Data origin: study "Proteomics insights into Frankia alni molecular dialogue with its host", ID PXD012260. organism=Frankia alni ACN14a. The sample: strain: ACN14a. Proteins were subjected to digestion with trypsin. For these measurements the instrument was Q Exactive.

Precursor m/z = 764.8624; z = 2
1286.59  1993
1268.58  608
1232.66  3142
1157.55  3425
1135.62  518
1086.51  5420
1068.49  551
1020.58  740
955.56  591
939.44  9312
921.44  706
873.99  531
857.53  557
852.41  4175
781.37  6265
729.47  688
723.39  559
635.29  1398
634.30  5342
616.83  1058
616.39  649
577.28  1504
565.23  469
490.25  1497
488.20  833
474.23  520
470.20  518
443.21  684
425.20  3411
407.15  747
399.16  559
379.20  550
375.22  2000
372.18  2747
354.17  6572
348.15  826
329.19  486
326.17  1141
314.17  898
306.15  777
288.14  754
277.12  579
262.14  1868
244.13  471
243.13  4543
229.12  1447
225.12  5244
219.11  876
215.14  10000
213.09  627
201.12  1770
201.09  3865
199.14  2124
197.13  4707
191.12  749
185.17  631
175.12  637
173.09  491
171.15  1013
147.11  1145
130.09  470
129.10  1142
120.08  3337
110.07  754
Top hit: ELEAFSAFGSDLDK
Probability: 99%
Could also be: none close
Molecular formula: C68H101N15O25 | Explained intensity: 78% | Bonds covered: 12 of 13 | Source protein: ATP synthase subunit alpha (atpA, Q0RDB2) | Organism: Frankia alni | Stretches of unproven order: E1-L2
Ions assigned:
1286.59  1993 y12
1268.58  608 y12-H2O
1232.66  3142 ?
1157.55  3425 y11
1135.62  518 ?
1086.51  5420 y10
1068.49  551 ?
1020.58  740 ?
955.56  591 ?
939.44  9312 y9
921.44  706 y9-H2O
873.99  531 ?
857.53  557 ?
852.41  4175 y8
781.37  6265 y7
729.47  688 ?
723.39  559 ?
635.29  1398 y12-NH3++
634.30  5342 y6
616.83  1058 ?
616.39  649 ?
577.28  1504 y5
565.23  469 ?
490.25  1497 y4
488.20  833 ?
474.23  520 ?
470.20  518 ?
443.21  684 b4
425.20  3411 b4-H2O
407.15  747 ?
399.16  559 ?
379.20  550 ?
375.22  2000 y3
372.18  2747 b3
354.17  6572 b3-H2O
348.15  826 EAF internal
329.19  486 ?
326.17  1141 ?
314.17  898 LEA internal
306.15  777 AFS internal
288.14  754 AFS-H2O internal
277.12  579 ?
262.14  1868 y2
244.13  471 ?
243.13  4543 b2
229.12  1447 DL internal
225.12  5244 b2-H2O
219.11  876 AF internal
215.14  10000 a2
213.09  627 ?
201.12  1770 DL-CO internal
201.09  3865 EA internal
199.14  2124 ?
197.13  4707 ?
191.12  749 AF-CO internal
185.17  631 ?
175.12  637 ?
173.09  491 EA-CO internal
171.15  1013 ?
147.11  1145 y1
130.09  470 y1-NH3
129.10  1142 y1-H2O
120.08  3337 immonium F
110.07  754 ?
Apparently also in the isolation window: VVVPDYQLSLAIGR (2+), giving y1 = 175.12, b2 = 199.14, y7 = 729.47, y8 = 857.53, y9 = 1020.58, y11 = 1232.66